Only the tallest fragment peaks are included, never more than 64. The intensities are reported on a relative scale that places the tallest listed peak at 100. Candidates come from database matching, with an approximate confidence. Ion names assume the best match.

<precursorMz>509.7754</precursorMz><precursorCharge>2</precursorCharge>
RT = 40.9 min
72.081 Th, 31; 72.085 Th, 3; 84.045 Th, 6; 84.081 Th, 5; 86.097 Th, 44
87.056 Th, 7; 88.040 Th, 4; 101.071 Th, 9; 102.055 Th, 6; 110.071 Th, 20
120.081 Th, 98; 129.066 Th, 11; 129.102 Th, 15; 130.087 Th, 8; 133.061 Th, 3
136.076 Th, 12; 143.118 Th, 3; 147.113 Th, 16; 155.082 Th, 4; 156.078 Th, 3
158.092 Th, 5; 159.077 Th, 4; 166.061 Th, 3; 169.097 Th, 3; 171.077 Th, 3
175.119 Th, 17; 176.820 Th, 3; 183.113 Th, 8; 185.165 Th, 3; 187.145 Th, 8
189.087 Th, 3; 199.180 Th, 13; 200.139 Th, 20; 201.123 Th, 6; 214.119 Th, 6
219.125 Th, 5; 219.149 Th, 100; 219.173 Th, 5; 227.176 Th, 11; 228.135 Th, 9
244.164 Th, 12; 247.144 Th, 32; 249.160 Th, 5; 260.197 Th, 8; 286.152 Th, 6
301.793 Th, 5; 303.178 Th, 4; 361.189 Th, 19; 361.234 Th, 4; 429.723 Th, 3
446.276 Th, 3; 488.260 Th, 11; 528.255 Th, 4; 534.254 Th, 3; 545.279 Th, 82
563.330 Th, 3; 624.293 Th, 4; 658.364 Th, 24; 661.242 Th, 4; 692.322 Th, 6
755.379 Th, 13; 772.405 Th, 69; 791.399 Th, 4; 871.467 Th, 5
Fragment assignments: 175.119 is y1+ +R, 303.178 is y3+ +GA, 488.260 is y5+ +GQ, 545.279 is y6+ +G, 658.364 is y7+ +L, 772.405 is y8+ +N, 871.467 is y9+ +V, 247.144 is b2+ +FV, 361.189 is b3+ +N, 158.092 is y1-NH3+, 286.152 is y3-NH3+, 528.255 is y6-NH3+, 755.379 is b8-H2O+, 219.149 is a2+, 129.066 is GA internal, 200.139 is NL-CO internal, 214.119 is VN internal, 228.135 is NL internal, 72.081 is imm. V, 84.045 is imm. Q-NH3, 86.097 is imm. L/I, 87.056 is imm. N, 101.071 is imm. Q, 120.081 is imm. F
Best candidate: FVNLGGQGAR - very strong
Modifications: none
Monoisotopic mass: 1017.5356 Da
Precursor error: +0.7 ppm
Share of listed intensity explained: 72%
Bond coverage: 7 of 9

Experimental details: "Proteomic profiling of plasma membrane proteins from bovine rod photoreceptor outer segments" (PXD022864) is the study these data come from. Species in the dataset: Bos taurus and Mus musculus. Sample conditions: material: retina serial section; section number: 3. Protease: trypsin. Which instrument and fragmentation? Q Exactive HF and HCD.